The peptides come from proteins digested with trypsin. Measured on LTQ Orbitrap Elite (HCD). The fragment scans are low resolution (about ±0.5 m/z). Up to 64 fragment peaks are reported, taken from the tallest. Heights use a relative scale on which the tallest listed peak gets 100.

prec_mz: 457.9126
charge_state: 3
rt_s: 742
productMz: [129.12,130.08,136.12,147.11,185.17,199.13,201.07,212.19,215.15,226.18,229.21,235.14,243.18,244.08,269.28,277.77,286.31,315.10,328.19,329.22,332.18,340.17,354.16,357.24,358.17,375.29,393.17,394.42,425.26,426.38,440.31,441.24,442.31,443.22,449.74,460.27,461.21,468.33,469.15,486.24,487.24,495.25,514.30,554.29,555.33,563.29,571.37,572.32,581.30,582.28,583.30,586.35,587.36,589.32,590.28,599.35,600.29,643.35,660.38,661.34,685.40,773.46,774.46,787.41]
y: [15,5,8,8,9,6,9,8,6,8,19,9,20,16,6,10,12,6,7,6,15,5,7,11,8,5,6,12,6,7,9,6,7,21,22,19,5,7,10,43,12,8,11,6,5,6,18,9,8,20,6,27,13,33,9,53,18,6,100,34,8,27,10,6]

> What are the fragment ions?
{"y1 +K": 147.11, "y3 +NA": 332.18, "y4 +Q": 460.27, "y5 +E": 589.32, "y6 +A": 660.38, "y7 +L": 773.46, "b2 +NK": 243.18, "b4 +DQ": 486.24, "b5 +I": 599.35, "y1-H2O": 129.12, "y4-H2O": 442.31, "y4-NH3": 443.22, "y6-NH3": 643.35, "b2-NH3": 226.18, "b3-H2O": 340.17, "b4-H2O": 468.33, "b5-H2O": 581.30, "b5-NH3": 582.28, "a2": 215.15, "a5 or y5-H2O": 571.37, "y4 iso1": 461.21, "b4 iso1": 487.24, "b5-NH3 iso1": 583.30, "y5 iso1": 590.28, "b5 iso1": 600.29, "y6 iso1": 661.34, "y7 iso1": 774.46}

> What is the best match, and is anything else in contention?
NKDQILAEQNAK [almost certain, 99%]

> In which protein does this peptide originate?
Large ribosomal subunit protein uL22 (rplV, B8I7Y4, Ruminiclostridium cellulolyticum), residues 14 to 25.

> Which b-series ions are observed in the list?
b2, b4 and b5.

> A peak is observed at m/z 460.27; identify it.
The peak at m/z 460.27 belongs to y4, i.e. the last 4 residues (QNAK), charge 1+.